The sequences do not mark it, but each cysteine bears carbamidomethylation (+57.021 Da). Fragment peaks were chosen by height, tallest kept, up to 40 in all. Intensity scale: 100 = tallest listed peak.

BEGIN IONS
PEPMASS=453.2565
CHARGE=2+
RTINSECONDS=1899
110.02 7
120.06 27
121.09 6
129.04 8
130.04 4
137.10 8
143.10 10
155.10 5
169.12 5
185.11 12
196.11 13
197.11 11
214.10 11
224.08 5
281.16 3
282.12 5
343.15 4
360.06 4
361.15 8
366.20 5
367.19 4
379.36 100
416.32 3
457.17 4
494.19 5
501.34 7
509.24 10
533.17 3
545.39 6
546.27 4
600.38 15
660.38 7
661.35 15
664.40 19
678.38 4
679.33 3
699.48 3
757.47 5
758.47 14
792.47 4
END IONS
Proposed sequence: QIGIDPPR(+10.01)
P(correct): 0.99
PTMs: a heavy SILAC label on R8
Chemical formula: C33[13C]6H66N8[15N]4O12
Theoretical neutral mass: 904.5006 Da
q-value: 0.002
From protein: 26S proteasome regulatory subunit 6B (PSMC4, P43686)
Species: Homo sapiens
Measured neutral mass: 904.498 Da
Peaks accounted for: 379.36 (y3) | 664.40 (y6) | 185.11 (y1) | 214.10 (a2) | 509.24 (b5-H2O) | 361.15 (y3-H2O) | 224.08 (b2-H2O) | 494.19 (y4) | 281.16 (b3-H2O)

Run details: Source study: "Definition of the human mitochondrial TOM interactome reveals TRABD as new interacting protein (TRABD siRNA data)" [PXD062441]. The sample derives from Homo sapiens. The sample: strain: HEK293 Flp-In T-REx; material: whole cell lysate; medium: SILAC DMEM high glucose with 10% dialyzed FBS; time: 72 h after siRNA transfection; silac mix: TRABD siRNA versus non-targeting siRNA. The protease used was trypsin. Instrument = Orbitrap Ascend; fragmentation = HCD. Low-resolution MS/MS; allow 0.5 m/z on fragment masses.